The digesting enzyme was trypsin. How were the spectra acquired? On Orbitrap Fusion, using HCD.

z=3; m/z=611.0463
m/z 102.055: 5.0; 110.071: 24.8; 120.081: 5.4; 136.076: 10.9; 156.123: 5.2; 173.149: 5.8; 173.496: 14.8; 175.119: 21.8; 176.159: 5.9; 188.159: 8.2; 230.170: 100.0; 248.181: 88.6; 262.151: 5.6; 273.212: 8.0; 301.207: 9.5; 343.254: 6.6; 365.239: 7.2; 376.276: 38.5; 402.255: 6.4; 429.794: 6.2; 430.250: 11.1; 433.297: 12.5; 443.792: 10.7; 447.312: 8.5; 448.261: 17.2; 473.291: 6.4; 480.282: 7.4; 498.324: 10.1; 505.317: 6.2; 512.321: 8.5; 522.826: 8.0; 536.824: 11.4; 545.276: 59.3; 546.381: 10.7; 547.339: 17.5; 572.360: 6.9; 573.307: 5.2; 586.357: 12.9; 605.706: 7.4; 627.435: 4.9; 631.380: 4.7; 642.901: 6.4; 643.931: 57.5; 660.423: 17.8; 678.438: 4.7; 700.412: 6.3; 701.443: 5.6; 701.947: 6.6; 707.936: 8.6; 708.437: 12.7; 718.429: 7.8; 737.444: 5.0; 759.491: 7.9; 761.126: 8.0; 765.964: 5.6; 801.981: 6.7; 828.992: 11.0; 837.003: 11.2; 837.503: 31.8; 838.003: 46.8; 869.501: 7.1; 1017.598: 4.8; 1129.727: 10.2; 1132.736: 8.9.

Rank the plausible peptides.
  (+229.16)-AEN(+0.98)GK(+229.16)LVINGK(+229.16) - 99%

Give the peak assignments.
* 376.276 = y(1)
* 433.297 = y(2)
* 547.339 = y(3)
* 660.423 = y(4)
* 759.491 = y(5)
* 643.931 = y(8)^2
* 701.443 = y(9)^2
* 765.964 = y(10)^2
* 301.207 = b(1)
* 430.250 = b(2)
* 545.276 = b(3)
* 480.282 = b(5)^2
* 536.824 = b(6)^2
* 586.357 = b(7)^2
* 642.901 = b(8)^2
* 273.212 = a(1)
* 402.255 = a(2)
* 627.435 = int GK(+229.16)LV
* 102.055 = Imm-E
* 230.170 = cleaved tag
* 701.947 = y(9)^2+i

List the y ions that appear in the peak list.
y1, y2, y3, y4, y5, y8, y9 and y10.